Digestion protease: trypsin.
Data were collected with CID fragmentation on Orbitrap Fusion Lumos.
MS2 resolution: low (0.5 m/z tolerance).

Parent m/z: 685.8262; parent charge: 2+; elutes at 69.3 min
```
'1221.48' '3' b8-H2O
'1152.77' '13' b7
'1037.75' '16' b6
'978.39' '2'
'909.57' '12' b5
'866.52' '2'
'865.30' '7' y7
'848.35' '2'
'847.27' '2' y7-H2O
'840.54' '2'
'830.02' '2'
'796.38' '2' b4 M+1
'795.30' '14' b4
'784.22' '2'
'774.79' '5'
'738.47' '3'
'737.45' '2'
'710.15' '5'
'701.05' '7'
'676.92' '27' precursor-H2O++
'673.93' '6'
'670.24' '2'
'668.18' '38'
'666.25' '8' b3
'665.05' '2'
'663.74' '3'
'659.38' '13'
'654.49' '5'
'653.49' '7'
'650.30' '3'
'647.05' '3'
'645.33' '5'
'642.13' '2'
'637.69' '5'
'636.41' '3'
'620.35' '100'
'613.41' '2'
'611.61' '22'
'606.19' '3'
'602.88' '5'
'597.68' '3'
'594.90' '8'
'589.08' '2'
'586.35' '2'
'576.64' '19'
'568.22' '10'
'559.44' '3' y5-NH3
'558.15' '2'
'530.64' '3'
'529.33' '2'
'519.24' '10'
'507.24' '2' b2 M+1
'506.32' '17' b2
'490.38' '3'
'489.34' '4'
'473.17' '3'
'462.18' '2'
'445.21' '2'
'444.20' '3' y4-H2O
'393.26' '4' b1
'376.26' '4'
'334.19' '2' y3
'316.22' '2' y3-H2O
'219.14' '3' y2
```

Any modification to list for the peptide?
Modified: yes (a TMT 6/10/11-plex tag on the N-terminus and carbamidomethylation on C3).

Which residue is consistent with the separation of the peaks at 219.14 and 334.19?
The residue matching the gap of 115.05 is aspartate (D), residue mass 115.03.

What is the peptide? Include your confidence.
(tmt)-YIC(cam)ENQDSI
ID confidence: 0.99

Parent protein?
Albumin (ALB, P02768), residues 287 to 295.

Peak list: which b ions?
b1, b2, b3, b4, b5, b6 and b7.

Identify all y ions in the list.
y2, y3 and y7.

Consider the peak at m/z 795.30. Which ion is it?
You are looking at b4 at m/z 795.30, which corresponds to the first 4 residues (YICE), charge 1+.